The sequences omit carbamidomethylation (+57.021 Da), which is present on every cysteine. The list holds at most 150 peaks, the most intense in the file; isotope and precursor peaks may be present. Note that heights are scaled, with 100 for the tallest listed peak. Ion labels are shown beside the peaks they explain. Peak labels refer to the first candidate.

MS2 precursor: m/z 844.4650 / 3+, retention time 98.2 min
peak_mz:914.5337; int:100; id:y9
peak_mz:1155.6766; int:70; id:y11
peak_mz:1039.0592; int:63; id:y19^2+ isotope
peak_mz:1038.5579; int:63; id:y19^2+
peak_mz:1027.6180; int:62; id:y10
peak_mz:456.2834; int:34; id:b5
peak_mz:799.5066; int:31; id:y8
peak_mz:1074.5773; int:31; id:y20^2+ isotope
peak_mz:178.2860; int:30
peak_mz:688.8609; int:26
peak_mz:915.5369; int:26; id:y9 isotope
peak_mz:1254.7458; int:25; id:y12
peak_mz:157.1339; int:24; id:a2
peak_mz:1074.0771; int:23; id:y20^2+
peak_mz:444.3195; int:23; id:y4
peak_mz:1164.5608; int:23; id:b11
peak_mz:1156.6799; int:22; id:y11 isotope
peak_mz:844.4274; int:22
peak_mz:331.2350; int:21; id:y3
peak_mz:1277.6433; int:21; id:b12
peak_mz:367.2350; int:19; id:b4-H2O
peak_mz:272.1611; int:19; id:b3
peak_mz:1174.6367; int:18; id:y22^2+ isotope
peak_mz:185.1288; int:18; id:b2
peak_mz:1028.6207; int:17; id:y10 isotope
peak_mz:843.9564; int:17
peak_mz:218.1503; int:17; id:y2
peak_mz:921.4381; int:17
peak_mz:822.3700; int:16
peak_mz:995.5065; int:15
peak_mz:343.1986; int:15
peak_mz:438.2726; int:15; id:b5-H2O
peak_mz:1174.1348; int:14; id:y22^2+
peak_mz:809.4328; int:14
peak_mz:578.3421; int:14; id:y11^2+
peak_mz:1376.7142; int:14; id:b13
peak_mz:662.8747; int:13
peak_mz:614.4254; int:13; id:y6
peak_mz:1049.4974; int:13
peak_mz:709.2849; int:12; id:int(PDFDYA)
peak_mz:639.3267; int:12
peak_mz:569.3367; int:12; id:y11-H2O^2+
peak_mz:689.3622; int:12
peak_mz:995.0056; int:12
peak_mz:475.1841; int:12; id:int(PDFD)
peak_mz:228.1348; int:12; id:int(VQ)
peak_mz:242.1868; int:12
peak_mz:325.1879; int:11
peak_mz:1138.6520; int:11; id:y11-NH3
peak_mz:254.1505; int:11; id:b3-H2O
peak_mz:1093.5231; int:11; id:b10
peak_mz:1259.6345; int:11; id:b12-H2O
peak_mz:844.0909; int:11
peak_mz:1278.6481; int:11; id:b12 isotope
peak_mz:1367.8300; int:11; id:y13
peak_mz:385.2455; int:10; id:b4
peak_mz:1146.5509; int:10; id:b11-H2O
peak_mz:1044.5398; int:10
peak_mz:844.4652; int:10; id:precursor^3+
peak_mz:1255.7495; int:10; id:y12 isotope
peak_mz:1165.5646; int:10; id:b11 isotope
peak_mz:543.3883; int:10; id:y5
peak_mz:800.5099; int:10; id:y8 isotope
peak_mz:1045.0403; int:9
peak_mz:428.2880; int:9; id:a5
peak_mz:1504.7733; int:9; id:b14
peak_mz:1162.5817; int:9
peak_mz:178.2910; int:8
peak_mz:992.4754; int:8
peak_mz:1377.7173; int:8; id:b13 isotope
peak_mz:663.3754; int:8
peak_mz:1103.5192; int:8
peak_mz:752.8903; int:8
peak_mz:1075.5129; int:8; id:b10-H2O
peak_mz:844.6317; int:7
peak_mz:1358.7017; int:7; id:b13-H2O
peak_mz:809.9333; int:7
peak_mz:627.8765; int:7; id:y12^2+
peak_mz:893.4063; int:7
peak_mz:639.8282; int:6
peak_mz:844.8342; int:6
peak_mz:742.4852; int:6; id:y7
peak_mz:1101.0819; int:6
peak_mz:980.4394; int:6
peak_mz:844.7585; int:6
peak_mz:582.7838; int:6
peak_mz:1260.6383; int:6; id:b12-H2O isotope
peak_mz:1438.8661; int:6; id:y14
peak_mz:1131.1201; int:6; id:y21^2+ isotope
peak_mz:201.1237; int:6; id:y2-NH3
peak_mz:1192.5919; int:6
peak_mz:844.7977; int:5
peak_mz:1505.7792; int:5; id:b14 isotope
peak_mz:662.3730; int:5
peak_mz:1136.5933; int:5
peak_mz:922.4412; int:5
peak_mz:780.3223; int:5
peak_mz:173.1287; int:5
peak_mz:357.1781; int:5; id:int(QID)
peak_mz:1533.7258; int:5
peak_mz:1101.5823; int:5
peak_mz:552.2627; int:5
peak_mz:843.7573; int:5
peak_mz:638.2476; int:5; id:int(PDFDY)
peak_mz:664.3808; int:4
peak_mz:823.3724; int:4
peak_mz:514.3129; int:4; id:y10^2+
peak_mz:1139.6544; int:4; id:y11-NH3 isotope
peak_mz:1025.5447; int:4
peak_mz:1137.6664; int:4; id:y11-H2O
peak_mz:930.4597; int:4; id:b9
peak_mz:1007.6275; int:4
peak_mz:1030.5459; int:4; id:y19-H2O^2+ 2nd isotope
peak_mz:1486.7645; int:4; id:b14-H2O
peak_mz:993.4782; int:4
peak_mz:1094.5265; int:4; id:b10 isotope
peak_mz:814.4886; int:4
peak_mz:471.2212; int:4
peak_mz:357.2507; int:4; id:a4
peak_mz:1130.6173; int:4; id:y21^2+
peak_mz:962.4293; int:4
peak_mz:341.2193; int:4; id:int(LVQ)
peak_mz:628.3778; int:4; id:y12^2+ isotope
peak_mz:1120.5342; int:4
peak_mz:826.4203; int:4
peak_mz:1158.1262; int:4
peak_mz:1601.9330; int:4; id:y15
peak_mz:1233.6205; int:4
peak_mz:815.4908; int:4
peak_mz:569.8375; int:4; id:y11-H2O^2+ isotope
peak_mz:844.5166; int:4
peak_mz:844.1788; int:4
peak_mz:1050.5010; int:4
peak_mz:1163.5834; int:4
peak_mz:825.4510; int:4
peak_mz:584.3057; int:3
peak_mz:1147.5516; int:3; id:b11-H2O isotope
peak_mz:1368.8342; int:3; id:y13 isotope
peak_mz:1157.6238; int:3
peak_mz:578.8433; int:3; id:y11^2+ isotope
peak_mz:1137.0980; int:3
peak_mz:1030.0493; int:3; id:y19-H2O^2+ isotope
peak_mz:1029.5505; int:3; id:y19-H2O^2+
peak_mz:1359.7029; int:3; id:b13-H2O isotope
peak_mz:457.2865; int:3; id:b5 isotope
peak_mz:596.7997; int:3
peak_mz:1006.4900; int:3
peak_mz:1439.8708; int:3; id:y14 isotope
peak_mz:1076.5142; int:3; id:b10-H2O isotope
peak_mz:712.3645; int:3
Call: AISIAPDFDYALVQIDGQAVILAK (secure)
Modifications: none
Chemical formula: C117H187N27O35
Error: +1.9 ppm
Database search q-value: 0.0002
Neutral mass: 2530.373 Da
Residues the ladder does not order: A1-I2, P6-D9, A23-K24

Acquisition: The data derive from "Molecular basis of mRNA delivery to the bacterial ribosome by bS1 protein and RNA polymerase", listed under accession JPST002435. The sample material stems from Escherichia coli. Sample conditions: fraction: peptide SEC fraction 7. Cleavage enzyme: trypsin. Note that the data were acquired on Orbitrap Fusion Lumos with HCD fragmentation.